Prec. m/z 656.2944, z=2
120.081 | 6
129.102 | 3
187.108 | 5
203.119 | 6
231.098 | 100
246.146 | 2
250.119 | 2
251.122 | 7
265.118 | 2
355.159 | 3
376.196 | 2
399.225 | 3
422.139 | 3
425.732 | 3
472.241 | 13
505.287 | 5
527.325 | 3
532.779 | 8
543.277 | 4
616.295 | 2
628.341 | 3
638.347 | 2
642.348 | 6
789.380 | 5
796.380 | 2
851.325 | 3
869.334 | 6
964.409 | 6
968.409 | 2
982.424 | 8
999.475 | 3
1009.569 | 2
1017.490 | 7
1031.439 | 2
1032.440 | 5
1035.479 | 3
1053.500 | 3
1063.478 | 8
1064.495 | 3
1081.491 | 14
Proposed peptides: {"EYM[Oxidation]DKGELVPD": 0.70, "something unlisted": 0.30}
Neutral mass: 1310.574 Da
Annotated peaks:
m/z 231.098: y2
m/z 265.118: a2
m/z 399.225: int. GELV
m/z 422.139: b3-H2O
m/z 851.325: b7-H2O
m/z 869.334: b7
m/z 964.409: b8-H2O
m/z 982.424: b8
m/z 1017.490: b9-CH4SO
m/z 1063.478: b9-H2O
m/z 1081.491: b9

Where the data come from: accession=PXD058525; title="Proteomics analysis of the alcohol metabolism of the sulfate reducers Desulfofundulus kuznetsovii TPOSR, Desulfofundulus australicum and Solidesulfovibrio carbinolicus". Sample details: organism: Desulfofundulus kuznetsovii; strain: TPOSR; material: cells; genotype: wild type; treatment: electron donor: lactate (control); dose: 20 mM; time: mid-exponential phase; setting: 55 °C. The enzyme used for digestion was trypsin. The spectra come from Orbitrap Exploris 480, and fragmentation was by HCD.